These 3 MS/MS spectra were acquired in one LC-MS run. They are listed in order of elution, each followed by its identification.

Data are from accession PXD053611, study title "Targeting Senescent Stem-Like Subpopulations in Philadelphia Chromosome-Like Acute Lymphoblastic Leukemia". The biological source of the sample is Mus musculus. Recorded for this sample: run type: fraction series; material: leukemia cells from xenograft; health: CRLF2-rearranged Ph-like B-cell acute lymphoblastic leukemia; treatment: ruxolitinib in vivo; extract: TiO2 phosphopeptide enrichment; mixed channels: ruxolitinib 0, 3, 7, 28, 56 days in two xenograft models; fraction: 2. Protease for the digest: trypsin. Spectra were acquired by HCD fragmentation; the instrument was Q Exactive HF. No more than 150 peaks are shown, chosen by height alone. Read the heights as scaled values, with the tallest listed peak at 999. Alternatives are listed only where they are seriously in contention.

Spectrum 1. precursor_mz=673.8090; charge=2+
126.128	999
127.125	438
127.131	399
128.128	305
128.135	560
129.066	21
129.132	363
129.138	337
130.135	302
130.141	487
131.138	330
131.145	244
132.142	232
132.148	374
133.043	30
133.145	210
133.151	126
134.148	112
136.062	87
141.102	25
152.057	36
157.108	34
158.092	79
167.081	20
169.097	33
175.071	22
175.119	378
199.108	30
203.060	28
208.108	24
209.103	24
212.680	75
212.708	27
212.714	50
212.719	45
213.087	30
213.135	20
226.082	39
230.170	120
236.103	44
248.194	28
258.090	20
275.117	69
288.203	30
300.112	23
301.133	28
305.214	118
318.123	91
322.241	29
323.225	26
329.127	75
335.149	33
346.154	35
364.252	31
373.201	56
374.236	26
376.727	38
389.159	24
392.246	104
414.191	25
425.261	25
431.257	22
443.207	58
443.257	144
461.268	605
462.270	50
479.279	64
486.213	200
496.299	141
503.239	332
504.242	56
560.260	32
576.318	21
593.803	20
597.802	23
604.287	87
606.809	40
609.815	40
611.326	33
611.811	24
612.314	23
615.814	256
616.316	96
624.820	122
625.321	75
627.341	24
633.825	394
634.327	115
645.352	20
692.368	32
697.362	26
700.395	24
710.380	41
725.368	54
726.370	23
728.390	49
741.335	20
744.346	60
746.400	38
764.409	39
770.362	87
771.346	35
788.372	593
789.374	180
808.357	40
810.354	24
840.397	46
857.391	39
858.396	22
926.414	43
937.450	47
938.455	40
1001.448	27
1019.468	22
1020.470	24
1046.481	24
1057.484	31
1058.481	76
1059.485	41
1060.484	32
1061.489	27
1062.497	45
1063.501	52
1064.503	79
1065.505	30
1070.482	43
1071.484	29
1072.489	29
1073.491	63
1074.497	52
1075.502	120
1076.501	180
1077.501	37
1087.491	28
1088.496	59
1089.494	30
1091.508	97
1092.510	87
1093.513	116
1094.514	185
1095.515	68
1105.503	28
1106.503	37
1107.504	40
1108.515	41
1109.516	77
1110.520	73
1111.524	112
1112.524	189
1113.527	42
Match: (+304.21)-SS(+79.97)PSTPAC(+57.02)R
Estimated probability: 98%
Elemental formula: C45[13C]7H89N14[15N]2O21PS
Backbone bonds with an ion: 6 of 8
Species: Mus musculus
Order not fixed by the main ion series: P3-S4, P6-A7
Interpreted peaks: y1 = 175.119, y2 = 335.149, y4 = 503.239, y5 = 604.287, y7 = 788.372, b1 = 392.246, y1-H2O = 157.108, y1-NH3 = 158.092, y2-NH3 = 318.123, y3-NH3 = 389.159, y4-NH3 = 486.213, y7-H2O = 770.362, y7-NH3 = 771.346, y8-H3PO4 = 857.391, b2-H3PO4 = 461.268, b4-H3PO4 = 645.352, b5-H3PO4 = 746.400, a1 = 364.252, prec-H3PO4++ = 624.820, internal-PAC(+57.02) = 329.127, Imm-C(cam) = 133.043, whole tag = 305.214, tag reporter = 126.128, tag reporter = 127.125, tag reporter = 127.131, tag reporter = 128.128, tag reporter = 128.135, tag reporter = 129.132, tag reporter = 129.138, tag reporter = 130.135, tag reporter = 130.141, tag reporter = 131.138, tag reporter = 131.145, tag reporter = 132.142, tag reporter = 132.148, tag reporter = 133.145, tag reporter = 133.151, tag reporter = 134.148, b2-H3PO4 M+1 = 462.270, y4 M+1 = 504.242, prec-H3PO4++ M+1 = 625.321, y7 M+1 = 789.374, y8-H3PO4 M+1 = 858.396

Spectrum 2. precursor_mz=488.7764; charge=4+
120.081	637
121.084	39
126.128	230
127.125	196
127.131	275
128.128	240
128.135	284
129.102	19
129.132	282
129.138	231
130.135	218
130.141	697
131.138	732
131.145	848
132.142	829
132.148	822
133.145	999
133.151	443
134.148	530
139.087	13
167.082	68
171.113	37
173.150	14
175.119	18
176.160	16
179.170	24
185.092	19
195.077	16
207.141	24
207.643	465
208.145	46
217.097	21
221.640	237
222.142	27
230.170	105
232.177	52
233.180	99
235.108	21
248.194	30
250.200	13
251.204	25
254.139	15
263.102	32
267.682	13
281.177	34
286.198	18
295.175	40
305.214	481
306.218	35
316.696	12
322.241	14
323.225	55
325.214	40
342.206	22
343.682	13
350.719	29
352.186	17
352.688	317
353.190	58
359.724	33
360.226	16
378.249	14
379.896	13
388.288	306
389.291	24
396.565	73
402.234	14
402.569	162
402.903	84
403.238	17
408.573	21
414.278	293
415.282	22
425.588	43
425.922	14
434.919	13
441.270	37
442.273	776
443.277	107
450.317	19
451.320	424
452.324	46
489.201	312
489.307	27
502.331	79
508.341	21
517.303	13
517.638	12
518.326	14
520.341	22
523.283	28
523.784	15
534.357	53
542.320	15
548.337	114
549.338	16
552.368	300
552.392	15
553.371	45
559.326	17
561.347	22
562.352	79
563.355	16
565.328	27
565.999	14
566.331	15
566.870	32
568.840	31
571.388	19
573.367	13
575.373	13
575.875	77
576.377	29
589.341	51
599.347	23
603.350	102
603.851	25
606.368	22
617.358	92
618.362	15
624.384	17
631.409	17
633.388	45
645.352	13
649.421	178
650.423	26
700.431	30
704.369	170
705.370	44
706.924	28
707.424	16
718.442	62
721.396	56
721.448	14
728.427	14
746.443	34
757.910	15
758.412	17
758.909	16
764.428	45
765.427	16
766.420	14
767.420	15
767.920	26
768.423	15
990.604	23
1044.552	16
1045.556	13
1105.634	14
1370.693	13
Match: (+304.21)-HFDK(+304.21)S(+79.97)PTK(+304.21)
Estimated probability: 99%
Elemental formula: C67[13C]21H142N15[15N]6O25P
Backbone bonds with an ion: 7 of 7
Species: Mus musculus
Order not fixed by the main ion series: none
Interpreted peaks: y1 = 451.320, y2 = 552.368, y3 = 649.421, y3++ = 325.214, b1 = 442.273, b1++ = 221.640, b2 = 589.341, b2++ = 295.175, b3 = 704.369, b3++ = 352.688, b4++ = 568.840, y2-H2O = 534.357, y2-H2O++ = 267.682, y3-H2O = 631.409, y4-H3PO4 = 718.442, y4-H3PO4++ = 359.724, y5-H3PO4++ = 575.875, y6-H3PO4++ = 633.388, y7-H3PO4++ = 706.924, b3-H2O++ = 343.682, b5-H3PO4++ = 603.350, a1 = 414.278, a2 = 561.347, internal-FD-CO = 235.108, internal-FD = 263.102, internal-DK(+304.21)-CO = 520.341, internal-DK(+304.21) = 548.337, Imm-F = 120.081, whole tag = 305.214, tag reporter = 126.128, tag reporter = 127.125, tag reporter = 127.131, tag reporter = 128.128, tag reporter = 128.135, tag reporter = 129.132, tag reporter = 129.138, tag reporter = 130.135, tag reporter = 130.141, tag reporter = 131.138, tag reporter = 131.145, tag reporter = 132.142, tag reporter = 132.148, tag reporter = 133.145, tag reporter = 133.151, tag reporter = 134.148, Imm-F M+1 = 121.084, b1++ M+1 = 222.142, whole tag M+1 = 306.218, b3++ M+1 = 353.190, y4-H3PO4++ M+1 = 360.226, a1 M+1 = 415.282, b1 M+1 = 443.277, y1 M+1 = 452.324, internal-DK(+304.21) M+1 = 549.338, y2 M+1 = 553.371, y5-H3PO4++ M+1 = 576.377, b5-H3PO4++ M+1 = 603.851, y3 M+1 = 650.423, b3 M+1 = 705.370, y7-H3PO4++ M+1 = 707.424

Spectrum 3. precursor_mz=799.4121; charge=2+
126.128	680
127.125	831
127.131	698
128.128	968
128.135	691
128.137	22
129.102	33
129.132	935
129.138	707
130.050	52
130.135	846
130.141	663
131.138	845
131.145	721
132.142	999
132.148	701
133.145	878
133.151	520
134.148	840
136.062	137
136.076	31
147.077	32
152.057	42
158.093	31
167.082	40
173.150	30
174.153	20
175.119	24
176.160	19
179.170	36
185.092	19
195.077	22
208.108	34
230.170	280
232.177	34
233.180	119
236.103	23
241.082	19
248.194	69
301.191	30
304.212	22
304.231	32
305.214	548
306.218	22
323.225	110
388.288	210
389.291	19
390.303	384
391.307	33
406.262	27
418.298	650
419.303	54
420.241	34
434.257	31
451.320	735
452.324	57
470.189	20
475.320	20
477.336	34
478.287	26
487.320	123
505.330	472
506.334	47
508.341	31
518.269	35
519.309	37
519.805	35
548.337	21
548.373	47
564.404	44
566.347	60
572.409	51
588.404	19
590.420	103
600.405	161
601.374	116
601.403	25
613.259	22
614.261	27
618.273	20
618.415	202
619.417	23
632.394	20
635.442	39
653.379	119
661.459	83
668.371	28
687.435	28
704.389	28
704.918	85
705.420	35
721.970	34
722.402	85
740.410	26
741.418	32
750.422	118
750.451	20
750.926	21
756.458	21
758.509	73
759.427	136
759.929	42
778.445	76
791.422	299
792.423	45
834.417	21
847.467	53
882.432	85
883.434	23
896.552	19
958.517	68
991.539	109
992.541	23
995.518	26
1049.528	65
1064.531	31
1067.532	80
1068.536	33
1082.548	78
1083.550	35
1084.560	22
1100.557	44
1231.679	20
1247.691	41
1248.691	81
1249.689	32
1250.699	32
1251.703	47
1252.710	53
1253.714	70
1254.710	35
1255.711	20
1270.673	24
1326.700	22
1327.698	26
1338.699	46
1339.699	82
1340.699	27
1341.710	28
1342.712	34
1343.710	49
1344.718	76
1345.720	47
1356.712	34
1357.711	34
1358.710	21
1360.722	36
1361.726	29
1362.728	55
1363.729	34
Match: (+304.21)-ISIC(+57.02)S(+79.97)SDK(+304.21)
Estimated probability: 98%
Elemental formula: C52[13C]14H115N12[15N]4O24PS
Backbone bonds with an ion: 7 of 7
Species: Mus musculus
Order not fixed by the main ion series: none
Interpreted peaks: y1 = 451.320, y2 = 566.347, y3 = 653.379, b1 = 418.298, b2 = 505.330, b3 = 618.415, b4 = 778.445, y2-H2O = 548.337, y4-H3PO4 = 722.402, y5-H3PO4 = 882.432, y6-H3PO4 = 995.518, y7-H3PO4 = 1082.548, b2-H2O = 487.320, b3-H2O = 600.405, b5-H3PO4 = 847.467, b7-H3PO4 = 1049.528, a1 = 390.303, a2 = 477.336, a3 = 590.420, a4 = 750.451, prec-H3PO4++ = 750.422, whole tag = 305.214, tag reporter = 126.128, tag reporter = 127.125, tag reporter = 127.131, tag reporter = 128.128, tag reporter = 128.135, tag reporter = 128.137, tag reporter = 129.132, tag reporter = 129.138, tag reporter = 130.135, tag reporter = 130.141, tag reporter = 131.138, tag reporter = 131.145, tag reporter = 132.142, tag reporter = 132.148, tag reporter = 133.145, tag reporter = 133.151, tag reporter = 134.148, whole tag M+1 = 306.218, a1 M+1 = 391.307, b1 M+1 = 419.303, y1 M+1 = 452.324, b2 M+1 = 506.334, b3-H2O M+1 = 601.403, b3 M+1 = 619.417, prec-H3PO4++ M+1 = 750.926, y5-H3PO4 M+1 = 883.434, y7-H3PO4 M+1 = 1083.550, y7-H3PO4 M+2 = 1084.560